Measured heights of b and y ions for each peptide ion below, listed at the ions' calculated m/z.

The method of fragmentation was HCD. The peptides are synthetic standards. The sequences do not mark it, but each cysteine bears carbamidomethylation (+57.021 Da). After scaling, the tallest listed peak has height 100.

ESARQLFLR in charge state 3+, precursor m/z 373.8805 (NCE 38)
175.119 100 y1
288.203 73 y2
416.761 6 y6^2
435.271 98 y3
452.280 13 y7^2
495.796 16 y8^2
548.355 18 y4
572.279 2 b5
676.414 11 y5

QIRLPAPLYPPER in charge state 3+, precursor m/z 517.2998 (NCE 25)
175.119 3 y1
249.637 30 y4^2
304.698 2 b5^2
331.169 10 y5^2
340.216 6 b6^2
388.742 39 b7^2
401.214 10 y3
436.237 32 y7^2
445.285 17 b8^2
498.267 100 y4
511.335 3 b4
526.816 12 b9^2
654.875 3 y11^2
661.330 41 y5
679.425 49 b6
774.414 10 y6
871.467 8 y7
889.562 25 b8
1052.625 7 b9

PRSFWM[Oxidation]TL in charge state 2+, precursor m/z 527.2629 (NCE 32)
132.102 18 y1
233.150 47 y2
254.161 13 b2
337.674 21 b5^2
341.193 4 b3
380.185 5 y3
411.192 30 b6^2
461.716 8 b7^2
488.262 28 b4
674.341 100 b5
821.376 54 b6
922.424 13 b7
956.466 3 y7

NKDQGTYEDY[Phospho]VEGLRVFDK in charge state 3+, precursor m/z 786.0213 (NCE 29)
147.113 38 y1
243.145 33 b2
262.140 26 y2
358.172 25 b3
417.745 13 y7^2
486.231 8 b4
647.735 8 b10^2
653.316 13 y10^2
664.378 13 y5
710.829 11 y11^2
775.350 12 y12^2
834.483 27 y7
907.406 19 y14^2
935.917 75 y15^2
936.406 54 b8
963.526 27 y8
974.428 7 b16^2
1047.962 10 b17^2
1057.459 100 y17^2
1105.475 22 b18^2

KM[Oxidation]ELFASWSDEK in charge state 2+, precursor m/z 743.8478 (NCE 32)
147.113 65 y1
276.155 100 y2
391.182 42 y3
405.180 15 b3
478.214 82 y4
485.219 69 y8^2
518.264 16 b4
664.294 47 y5
679.800 4 y11^2
736.370 24 b6
751.326 76 y6
822.363 78 y7
969.431 85 y8
1009.481 5 b8
1082.515 40 y9
1096.513 2 b9
1211.558 78 y10
1340.583 5 b11
1358.593 20 y11

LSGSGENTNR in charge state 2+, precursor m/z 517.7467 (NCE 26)
201.123 32 b2
345.177 13 b4
389.178 13 y7^2
390.210 14 y3
417.689 21 y8^2
461.205 42 y9^2
690.317 31 y6
777.349 20 y7
834.370 100 y8
921.402 77 y9

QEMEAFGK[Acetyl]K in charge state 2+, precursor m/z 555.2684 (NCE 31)
147.113 45 y1
258.108 21 b2
317.218 31 y2
374.240 85 y3
389.149 4 b3
426.718 3 y7^2
521.308 80 y4
592.345 100 y5
721.388 57 y6
852.428 67 y7
963.424 6 b8
981.471 15 y8

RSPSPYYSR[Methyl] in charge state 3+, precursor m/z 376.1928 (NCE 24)
171.100 1 b3^2
189.135 8 y1
214.616 2 b4^2
220.119 3 y3^2
244.140 11 b2
263.143 4 b5^2
276.167 17 y2
350.177 32 y5^2
428.225 100 b4
439.230 90 y3
602.293 47 y4
688.341 10 b6
699.346 29 y5

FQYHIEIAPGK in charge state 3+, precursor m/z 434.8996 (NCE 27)
147.113 14 y1
151.097 1 y3^2
204.134 15 y2
276.134 17 b2
288.632 3 b4^2
301.187 100 y3
364.221 1 y7^2
372.224 26 y4
409.695 6 b6^2
432.751 37 y8^2
439.198 2 b3
485.308 15 y5
514.282 53 y9^2
576.257 12 b4
578.311 13 y10^2
614.351 27 y6
689.341 3 b5
727.435 30 y7
818.383 9 b6
864.494 5 y8
931.467 4 b7
1002.504 4 b8

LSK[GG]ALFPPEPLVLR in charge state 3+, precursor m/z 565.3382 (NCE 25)
201.123 1 b2
299.208 9 y5^2
387.271 1 y3
387.729 2 b6^2
412.255 4 y7^2
436.255 6 b7^2
460.782 100 y8^2
484.782 1 b8^2
514.298 2 b4
534.316 3 y9^2
549.303 1 b9^2
597.408 22 y5
627.382 6 b5
726.451 3 y6
747.446 2 y12^2
774.451 42 b6
790.962 1 y13^2
823.504 35 y7
871.504 1 b7
920.556 10 y8
1097.599 3 b9